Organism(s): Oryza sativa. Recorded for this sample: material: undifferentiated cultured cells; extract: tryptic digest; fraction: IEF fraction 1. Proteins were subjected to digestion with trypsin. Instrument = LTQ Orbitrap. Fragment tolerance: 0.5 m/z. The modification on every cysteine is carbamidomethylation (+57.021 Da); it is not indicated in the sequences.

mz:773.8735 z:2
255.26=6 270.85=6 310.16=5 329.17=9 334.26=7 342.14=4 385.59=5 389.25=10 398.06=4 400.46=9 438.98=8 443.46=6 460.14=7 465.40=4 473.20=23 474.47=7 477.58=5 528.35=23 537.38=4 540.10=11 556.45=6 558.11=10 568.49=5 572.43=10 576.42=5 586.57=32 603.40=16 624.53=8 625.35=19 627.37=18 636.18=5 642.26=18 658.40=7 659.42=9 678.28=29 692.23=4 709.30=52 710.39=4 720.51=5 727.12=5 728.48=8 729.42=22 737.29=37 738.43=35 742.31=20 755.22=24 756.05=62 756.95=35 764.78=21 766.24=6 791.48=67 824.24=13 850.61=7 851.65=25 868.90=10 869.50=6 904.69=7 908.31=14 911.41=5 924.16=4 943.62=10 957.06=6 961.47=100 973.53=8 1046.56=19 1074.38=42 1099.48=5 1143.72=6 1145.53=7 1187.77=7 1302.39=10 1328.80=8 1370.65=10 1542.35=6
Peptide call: EDDIIGILETDDAK
Assignment confidence: very strong, 99%
Alternative assignments: none
Chemical formula: C65H107N15O28
Theoretical neutral mass: 1545.7410 Da
Share of listed intensity explained: 39%
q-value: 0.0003
Peak labels: 342.14 is b3-H2O, 473.20 is b4, 558.11 is a5, 586.57 is b5, 625.35 is b6-H2O, 678.28 is y6, 709.30 is y13^2, 764.78 is p-H2O^2, 791.48 is y7, 869.50 is b8, 961.47 is y9, 1074.38 is y10, 1099.48 is b10, 1187.77 is y11, 1302.39 is y12